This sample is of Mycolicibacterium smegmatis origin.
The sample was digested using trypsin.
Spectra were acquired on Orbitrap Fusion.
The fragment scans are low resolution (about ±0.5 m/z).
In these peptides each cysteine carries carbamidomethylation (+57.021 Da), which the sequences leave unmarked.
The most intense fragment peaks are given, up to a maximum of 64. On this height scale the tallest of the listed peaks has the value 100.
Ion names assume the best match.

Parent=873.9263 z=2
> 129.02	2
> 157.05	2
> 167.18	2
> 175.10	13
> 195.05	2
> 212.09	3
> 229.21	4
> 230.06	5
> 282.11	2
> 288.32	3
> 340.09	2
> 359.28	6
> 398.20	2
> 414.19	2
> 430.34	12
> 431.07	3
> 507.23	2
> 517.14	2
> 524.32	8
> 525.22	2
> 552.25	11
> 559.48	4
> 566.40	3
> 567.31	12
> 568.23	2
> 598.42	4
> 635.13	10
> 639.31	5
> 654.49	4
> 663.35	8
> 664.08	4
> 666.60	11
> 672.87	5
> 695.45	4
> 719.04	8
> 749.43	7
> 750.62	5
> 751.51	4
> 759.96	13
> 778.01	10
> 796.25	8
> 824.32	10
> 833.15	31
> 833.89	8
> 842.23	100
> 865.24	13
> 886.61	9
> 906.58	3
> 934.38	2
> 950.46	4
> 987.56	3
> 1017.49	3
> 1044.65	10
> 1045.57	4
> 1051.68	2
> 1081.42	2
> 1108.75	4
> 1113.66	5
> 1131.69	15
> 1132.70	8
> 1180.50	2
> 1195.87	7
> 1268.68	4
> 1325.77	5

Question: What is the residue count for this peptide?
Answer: The peptide has 17 residues.

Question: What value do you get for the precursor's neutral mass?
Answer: First m/z − 1.00728, then × 2: 1745.838 Da.

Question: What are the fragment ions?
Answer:
m/z 129.02: b2
m/z 157.05: y1-H2O
m/z 175.10: y1
m/z 212.09: b3-H2O
m/z 230.06: b3
m/z 288.32: y2
m/z 340.09: b4-H2O
m/z 359.28: y3
m/z 398.20: b5-NH3
m/z 430.34: y4
m/z 524.32: a6
m/z 552.25: b6
m/z 567.31: y5
m/z 568.23: y5 iso1
m/z 598.42: y11++
m/z 639.31: b7
m/z 666.60: y6 or y12++
m/z 695.45: y13++
m/z 778.01: b16-H2O++
m/z 865.24: precursor-H2O++
m/z 934.38: b10
m/z 950.46: y8
m/z 1081.42: b11
m/z 1180.50: b12

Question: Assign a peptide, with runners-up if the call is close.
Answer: GATQGHSGTHM[Oxidation]VHAALR
Conf.: 99%

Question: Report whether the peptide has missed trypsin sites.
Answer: None.

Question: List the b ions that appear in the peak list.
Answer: b2, b3, b6, b7, b10, b11 and b12.